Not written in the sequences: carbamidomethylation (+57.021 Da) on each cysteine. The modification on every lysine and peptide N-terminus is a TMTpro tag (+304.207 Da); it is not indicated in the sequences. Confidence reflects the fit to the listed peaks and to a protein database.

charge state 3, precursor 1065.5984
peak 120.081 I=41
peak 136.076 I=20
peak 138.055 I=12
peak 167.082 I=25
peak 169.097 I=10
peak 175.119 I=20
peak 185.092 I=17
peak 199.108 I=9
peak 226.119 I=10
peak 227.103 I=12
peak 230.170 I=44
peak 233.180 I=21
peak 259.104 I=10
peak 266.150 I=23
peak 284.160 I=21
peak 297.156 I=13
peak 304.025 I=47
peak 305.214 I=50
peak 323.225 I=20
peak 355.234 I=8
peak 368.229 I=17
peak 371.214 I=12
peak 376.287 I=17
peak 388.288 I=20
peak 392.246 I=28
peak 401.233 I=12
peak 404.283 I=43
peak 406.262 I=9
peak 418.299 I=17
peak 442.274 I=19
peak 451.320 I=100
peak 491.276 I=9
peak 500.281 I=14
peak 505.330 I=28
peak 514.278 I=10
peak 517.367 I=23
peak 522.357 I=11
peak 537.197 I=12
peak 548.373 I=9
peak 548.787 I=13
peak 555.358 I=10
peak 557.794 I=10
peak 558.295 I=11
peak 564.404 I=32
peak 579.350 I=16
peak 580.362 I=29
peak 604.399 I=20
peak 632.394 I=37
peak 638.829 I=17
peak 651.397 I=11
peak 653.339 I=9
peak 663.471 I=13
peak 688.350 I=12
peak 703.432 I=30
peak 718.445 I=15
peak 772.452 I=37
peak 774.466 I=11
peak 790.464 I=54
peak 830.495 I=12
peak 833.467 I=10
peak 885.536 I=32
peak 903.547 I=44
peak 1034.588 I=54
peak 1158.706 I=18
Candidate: VIDASIMPSVVSGNLNAPTIM(+15.99)IAEK, fairly confident, 90%
Molecular formula: C128[13C]14H242N30[15N]4O43S2
Theoretical neutral mass: 3193.7588 Da
Cleavages seen: 10 of 24
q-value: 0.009
Precursor neutral mass: 3193.773 Da
Order not shown by the fragments: P8-I22
Explained peaks:
peak 120.081 I=41 (?)
peak 136.076 I=20 (?)
peak 138.055 I=12 (?)
peak 167.082 I=25 (?)
peak 169.097 I=10 (?)
peak 175.119 I=20 (?)
peak 185.092 I=17 (?)
peak 199.108 I=9 (?)
peak 226.119 I=10 (?)
peak 227.103 I=12 (?)
peak 230.170 I=44 (?)
peak 233.180 I=21 (?)
peak 259.104 I=10 (internal-SGN)
peak 266.150 I=23 (internal-PSV-H2O)
peak 284.160 I=21 (internal-PSV)
peak 297.156 I=13 (?)
peak 304.025 I=47 (?)
peak 305.214 I=50 (cleaved tag)
peak 323.225 I=20 (?)
peak 355.234 I=8 (?)
peak 368.229 I=17 (?)
peak 371.214 I=12 (?)
peak 376.287 I=17 (a1)
peak 388.288 I=20 (?)
peak 392.246 I=28 (?)
peak 401.233 I=12 (?)
peak 404.283 I=43 (b1)
peak 406.262 I=9 (?)
peak 418.299 I=17 (?)
peak 442.274 I=19 (?)
peak 451.320 I=100 (y1)
peak 491.276 I=9 (?)
peak 500.281 I=14 (?)
peak 505.330 I=28 (?)
peak 514.278 I=10 (?)
peak 517.367 I=23 (b2)
peak 522.357 I=11 (?)
peak 537.197 I=12 (?)
peak 548.373 I=9 (?)
peak 548.787 I=13 (?)
peak 555.358 I=10 (?)
peak 557.794 I=10 (?)
peak 558.295 I=11 (?)
peak 564.404 I=32 (?)
peak 579.350 I=16 (?)
peak 580.362 I=29 (y2)
peak 604.399 I=20 (a3)
peak 632.394 I=37 (b3)
peak 638.829 I=17 (?)
peak 651.397 I=11 (y3)
peak 653.339 I=9 (?)
peak 663.471 I=13 (?)
peak 688.350 I=12 (?)
peak 703.432 I=30 (b4)
peak 718.445 I=15 (?)
peak 772.452 I=37 (b5-H2O)
peak 774.466 I=11 (?)
peak 790.464 I=54 (b5)
peak 830.495 I=12 (?)
peak 833.467 I=10 (?)
peak 885.536 I=32 (b6-H2O)
peak 903.547 I=44 (b6)
peak 1034.588 I=54 (b7)
peak 1158.706 I=18 (y8-CH4SO)

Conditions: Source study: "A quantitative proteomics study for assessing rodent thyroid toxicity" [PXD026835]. The sample originates from Rattus norvegicus. Sample conditions: strain: Wistar (RjHan:WI), male; material: liver; fraction: 2. Proteins were subjected to digestion with trypsin. The instrument in this experiment was Q Exactive HF; ions were fragmented by HCD.